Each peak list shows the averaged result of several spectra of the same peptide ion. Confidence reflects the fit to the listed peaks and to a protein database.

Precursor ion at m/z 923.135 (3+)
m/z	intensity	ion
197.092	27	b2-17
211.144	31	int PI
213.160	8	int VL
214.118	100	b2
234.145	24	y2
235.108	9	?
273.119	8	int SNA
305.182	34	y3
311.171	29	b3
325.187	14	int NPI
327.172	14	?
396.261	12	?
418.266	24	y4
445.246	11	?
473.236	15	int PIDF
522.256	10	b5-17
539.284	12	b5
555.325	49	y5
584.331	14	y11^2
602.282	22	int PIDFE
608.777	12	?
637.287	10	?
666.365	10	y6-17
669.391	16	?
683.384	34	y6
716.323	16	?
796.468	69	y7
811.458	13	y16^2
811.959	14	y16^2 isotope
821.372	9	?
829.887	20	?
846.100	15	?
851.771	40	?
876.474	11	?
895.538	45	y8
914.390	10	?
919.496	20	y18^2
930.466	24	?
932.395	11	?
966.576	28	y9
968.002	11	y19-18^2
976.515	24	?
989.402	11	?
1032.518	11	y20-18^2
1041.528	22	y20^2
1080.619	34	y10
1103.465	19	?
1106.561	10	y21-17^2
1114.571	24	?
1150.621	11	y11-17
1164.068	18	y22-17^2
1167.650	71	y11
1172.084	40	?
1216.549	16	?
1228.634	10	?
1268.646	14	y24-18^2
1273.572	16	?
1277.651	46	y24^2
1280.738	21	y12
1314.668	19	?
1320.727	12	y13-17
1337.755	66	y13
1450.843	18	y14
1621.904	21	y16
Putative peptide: VNPIDFEN[Deamidated]SEGNLGLSNAVLQHLASK, probability 0.95
Formula: C120H191N33O42; From protein: Adenylosuccinate lyase (purB, P0AB89); Species: Escherichia coli

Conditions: The sample was sourced from Escherichia coli. Fragmentation technique: HCD.